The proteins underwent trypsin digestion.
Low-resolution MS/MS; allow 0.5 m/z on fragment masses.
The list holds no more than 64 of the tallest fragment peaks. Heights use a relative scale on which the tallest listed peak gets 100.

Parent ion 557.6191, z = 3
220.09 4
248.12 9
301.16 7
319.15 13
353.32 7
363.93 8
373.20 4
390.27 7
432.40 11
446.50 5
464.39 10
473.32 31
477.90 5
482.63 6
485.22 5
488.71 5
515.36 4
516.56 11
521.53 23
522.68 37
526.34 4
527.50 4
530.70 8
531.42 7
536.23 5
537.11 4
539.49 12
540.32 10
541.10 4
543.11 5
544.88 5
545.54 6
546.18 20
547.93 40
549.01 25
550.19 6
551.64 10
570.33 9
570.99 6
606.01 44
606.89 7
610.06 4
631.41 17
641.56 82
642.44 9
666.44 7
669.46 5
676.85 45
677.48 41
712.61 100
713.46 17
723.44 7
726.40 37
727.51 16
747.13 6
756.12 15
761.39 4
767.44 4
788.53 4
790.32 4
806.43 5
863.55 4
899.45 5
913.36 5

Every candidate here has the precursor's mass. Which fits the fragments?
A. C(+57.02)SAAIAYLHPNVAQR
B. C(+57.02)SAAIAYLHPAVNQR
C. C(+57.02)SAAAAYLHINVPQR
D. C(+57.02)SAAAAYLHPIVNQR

D (C(+57.02)SAAAAYLHPIVNQR).

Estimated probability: 99%
Interpreted peaks: 516.56 y4; 726.40 y6; 863.55 y7; 432.40 y7^2; 570.33 y9^2; 606.01 y10^2; 641.56 y11^2; 676.85 y12^2; 712.61 y13^2; 756.12 y14^2; 248.12 b2; 319.15 b3; 390.27 b4; 473.32 b9^2; 521.53 b10^2; 301.16 b3-H2O; 464.39 b9-H2O^2; 220.09 a2; 551.64 precursor-H2O^3; 727.51 y6 isotope